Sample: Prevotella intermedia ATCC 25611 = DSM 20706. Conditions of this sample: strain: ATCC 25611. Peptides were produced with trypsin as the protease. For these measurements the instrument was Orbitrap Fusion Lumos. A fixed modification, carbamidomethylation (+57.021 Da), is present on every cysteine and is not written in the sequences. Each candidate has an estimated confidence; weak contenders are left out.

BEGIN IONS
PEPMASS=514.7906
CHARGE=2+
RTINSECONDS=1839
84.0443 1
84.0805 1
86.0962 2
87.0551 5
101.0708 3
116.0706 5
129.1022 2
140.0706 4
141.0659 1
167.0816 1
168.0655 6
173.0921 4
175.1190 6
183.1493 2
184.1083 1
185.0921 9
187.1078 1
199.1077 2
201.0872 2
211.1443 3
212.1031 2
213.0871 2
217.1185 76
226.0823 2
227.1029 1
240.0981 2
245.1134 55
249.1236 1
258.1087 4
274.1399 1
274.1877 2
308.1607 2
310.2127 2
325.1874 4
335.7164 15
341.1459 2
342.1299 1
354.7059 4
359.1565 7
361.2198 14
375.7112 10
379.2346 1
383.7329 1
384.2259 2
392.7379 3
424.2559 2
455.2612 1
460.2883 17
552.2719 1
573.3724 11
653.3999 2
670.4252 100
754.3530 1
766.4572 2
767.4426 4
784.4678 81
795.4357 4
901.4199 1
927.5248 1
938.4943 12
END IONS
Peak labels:
  175.1190 y1 +R
  274.1877 y2 +V
  361.2198 y3 +S
  460.2883 y4 +V
  573.3724 y5 +L
  670.4252 y6 +P
  335.7164 y6^2
  784.4678 y7 +N
  392.7379 y7^2
  927.5248 y8 +E(me)
  245.1134 b2 +TE(me)
  359.1565 b3 +N
  653.3999 y6-NH3
  766.4572 y7-H2O
  767.4426 y7-NH3
  383.7329 y7-H2O^2
  384.2259 y7-NH3^2
  455.2612 y8-H2O^2
  227.1029 b2-H2O
  341.1459 b3-H2O
  342.1299 b3-NH3
  552.2719 b5-NH3
  217.1185 a2
  183.1493 PL-CO internal
  184.1083 NP-CO internal
  187.1078 VS internal
  211.1443 PL internal
  212.1031 NP internal
  240.0981 E(me)N-H2O internal
  258.1087 E(me)N internal
  310.2127 PLV internal
  325.1874 NPL internal
  424.2559 NPLV internal
  86.0962 immonium L/I
  87.0551 immonium N
Top candidate: TE(me)NPLVSVR (confidence 90%)
Modifications: methylation on E2
Chemical formula: C44H77N13O15
Theoretical neutral mass: 1027.5662 Da
Error: +0.4 ppm
Intensity explained: 84%
Cleavages seen: 8 of 8
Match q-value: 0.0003
Order not shown by the fragments: none